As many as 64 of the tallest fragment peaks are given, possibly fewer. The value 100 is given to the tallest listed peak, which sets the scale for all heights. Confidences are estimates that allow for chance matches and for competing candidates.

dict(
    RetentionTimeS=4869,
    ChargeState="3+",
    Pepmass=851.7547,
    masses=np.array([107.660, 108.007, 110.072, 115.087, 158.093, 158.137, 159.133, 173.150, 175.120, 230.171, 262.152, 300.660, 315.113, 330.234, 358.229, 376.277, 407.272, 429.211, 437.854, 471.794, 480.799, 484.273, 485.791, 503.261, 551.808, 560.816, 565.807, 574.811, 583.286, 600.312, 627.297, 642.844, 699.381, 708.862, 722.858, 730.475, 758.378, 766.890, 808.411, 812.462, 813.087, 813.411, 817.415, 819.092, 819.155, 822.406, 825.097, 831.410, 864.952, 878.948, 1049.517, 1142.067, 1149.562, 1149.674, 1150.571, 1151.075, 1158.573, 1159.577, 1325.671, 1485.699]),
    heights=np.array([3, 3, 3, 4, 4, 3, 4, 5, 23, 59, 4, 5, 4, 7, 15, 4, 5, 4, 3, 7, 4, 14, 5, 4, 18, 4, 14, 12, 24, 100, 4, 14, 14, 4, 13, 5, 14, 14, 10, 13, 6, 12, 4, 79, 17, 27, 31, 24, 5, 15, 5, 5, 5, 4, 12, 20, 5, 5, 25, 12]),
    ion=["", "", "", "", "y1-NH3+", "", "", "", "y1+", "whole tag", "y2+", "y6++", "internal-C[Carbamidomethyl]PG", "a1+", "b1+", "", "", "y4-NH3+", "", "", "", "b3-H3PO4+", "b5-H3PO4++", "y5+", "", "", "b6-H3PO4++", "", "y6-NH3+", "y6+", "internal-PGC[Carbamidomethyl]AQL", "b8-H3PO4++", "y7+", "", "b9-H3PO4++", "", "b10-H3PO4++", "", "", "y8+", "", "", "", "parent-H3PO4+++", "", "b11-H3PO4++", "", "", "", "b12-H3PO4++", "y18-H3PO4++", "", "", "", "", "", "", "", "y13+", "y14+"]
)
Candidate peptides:
#1 [TMT6plex]-QGS[Phospho]K[TMT6plex]EC[Carbamidomethyl]PGC[Carbamidomethyl]AQLVPGPSSR: 0.99
Modified residues: a TMT 6/10/11-plex tag on the N-terminus, phosphorylation on S3, a TMT 6/10/11-plex tag on K4, carbamidomethylation on C6 and carbamidomethylation on C9 | Matched intensity: 66% | Cleavages seen: 9 of 18 | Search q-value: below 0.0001 | Protein match: NMDA receptor synaptonuclear signaling and neuronal migration factor (Nsmf, Q99NF2) | Position in protein: 164-182 | Protein's organism: Mus musculus | Observed mass: 2552.242 Da

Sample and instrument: Organism(s): Mus musculus. Conditions of this sample: method: TMT labelled, phosphopeptide enrichment, LC-MS/MS. Digestion: trypsin. Fragmentation mode: HCD.